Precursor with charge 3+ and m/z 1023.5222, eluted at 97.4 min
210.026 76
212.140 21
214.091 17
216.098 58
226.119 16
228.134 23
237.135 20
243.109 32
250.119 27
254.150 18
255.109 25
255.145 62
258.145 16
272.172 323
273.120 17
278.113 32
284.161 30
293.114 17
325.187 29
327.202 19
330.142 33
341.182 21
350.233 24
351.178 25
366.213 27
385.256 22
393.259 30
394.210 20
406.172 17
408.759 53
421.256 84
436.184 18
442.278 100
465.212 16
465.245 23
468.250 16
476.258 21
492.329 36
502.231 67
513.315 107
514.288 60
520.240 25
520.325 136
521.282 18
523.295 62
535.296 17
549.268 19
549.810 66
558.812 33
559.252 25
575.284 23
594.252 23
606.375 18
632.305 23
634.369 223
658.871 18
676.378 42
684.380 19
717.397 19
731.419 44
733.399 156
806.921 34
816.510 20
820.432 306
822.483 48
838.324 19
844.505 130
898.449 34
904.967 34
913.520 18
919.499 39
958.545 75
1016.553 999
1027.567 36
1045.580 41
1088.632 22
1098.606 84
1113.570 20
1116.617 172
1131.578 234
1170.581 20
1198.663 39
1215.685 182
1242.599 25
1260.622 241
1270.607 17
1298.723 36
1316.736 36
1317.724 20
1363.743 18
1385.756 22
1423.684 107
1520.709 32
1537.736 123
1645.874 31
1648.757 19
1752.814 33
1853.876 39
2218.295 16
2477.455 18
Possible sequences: not identified

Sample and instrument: Conditions of this sample: organism: Montipora capitata; material: coral tissue and skeletal matrix. The proteins underwent trypsin digestion. Instrument = Q Exactive; fragmentation = HCD.